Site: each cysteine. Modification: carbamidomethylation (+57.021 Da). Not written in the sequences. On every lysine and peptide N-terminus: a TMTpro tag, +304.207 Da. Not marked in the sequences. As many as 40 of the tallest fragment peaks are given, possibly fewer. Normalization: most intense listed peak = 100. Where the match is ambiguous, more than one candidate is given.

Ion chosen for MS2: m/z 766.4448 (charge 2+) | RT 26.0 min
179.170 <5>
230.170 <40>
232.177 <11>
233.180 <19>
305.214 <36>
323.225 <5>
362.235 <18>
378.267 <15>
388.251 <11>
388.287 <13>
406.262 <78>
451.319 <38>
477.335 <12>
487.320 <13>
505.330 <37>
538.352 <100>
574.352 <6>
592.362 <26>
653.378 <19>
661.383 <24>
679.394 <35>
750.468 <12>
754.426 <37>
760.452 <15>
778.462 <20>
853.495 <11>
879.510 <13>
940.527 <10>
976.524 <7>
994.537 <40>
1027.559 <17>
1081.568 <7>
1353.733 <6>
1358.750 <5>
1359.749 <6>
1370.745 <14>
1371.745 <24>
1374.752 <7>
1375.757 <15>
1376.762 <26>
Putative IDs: {"TVSSVTDSK": 0.99}
Modifications: only the fixed ones; Chemical formula: C53[13C]14H116N12[15N]4O23; Calculated monoisotopic mass: 1530.8750 Da; Precursor mass error: +0.0 ppm; Share of listed intensity explained: 73%; Bond coverage: 8 of 8; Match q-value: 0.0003; Source protein: Melanoma-associated antigen D1 (Maged2, A0A0G2K8U1); Position in protein: 125-133; Observed mass: 1530.875 Da; Order not shown by the fragments: none
Peak labels: 305.214 is whole tag; 378.267 is a1; 406.262 is b1; 451.319 is y1; 477.335 is a2; 487.320 is b2-18; 505.330 is b2; 538.352 is y2; 574.352 is b3-18; 592.362 is b3; 653.378 is y3; 661.383 is b4-18; 679.394 is b4; 750.468 is a5; 754.426 is y4; 760.452 is b5-18; 778.462 is b5; 853.495 is y5; 879.510 is b6; 940.527 is y6; 976.524 is b7-18; 994.537 is b7; 1027.559 is y7; 1081.568 is b8

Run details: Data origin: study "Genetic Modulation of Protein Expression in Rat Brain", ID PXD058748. Derived from Rattus norvegicus. Sample details: material: whole brain. The digest was prepared with trypsin. Acquired on Orbitrap Fusion with HCD.